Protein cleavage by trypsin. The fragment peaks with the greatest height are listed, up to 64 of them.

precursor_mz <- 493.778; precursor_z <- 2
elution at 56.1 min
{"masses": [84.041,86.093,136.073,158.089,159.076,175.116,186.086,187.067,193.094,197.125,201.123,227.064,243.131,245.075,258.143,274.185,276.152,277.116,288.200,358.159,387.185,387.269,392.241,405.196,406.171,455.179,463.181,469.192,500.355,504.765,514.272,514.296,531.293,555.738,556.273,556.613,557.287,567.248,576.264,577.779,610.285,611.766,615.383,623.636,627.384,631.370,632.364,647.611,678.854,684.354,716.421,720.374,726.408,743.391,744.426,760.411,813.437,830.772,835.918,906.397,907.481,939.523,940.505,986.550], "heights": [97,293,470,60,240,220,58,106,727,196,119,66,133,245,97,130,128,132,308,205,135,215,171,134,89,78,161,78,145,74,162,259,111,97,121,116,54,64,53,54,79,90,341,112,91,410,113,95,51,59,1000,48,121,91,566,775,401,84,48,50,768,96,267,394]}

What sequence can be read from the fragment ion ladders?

Precursor neutral mass is 985.541 Da (m/z 493.778, charge state 2+).

Beginning at water plus a proton (19.018), read the y ions from the C-terminus:
y1 175.116: +156.098 = R
y2 274.185: +99.069 = V
y3 387.269: +113.084 = L/I
y4 500.355: +113.086 = L/I
y5 615.383: +115.028 = D
y6 744.426: +129.043 = E
Subtracting the last y ion from MH+: 242.12 = maybe E + L/I, or K + N; order not shown

What the steps support is <242.12>EDLLVR; they leave the rest open. L stands for leucine or isoleucine, which have the same mass.

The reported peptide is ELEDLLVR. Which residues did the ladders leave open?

- EL: calculated 242.127, observed 242.12
Peptide mass: 985.544 Da (calculated).

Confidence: 99%
Peak identities: y1+ 175.12, y2+ 274.19, y3+ 387.27, y4+ 500.36, y5+ 615.38, y6+ 744.43, b2+ 243.13, y1-NH3+ 158.09, y6-H2O+ 726.41, b4-H2O+ 469.19, p+ 986.55, imm(L/I) 86.09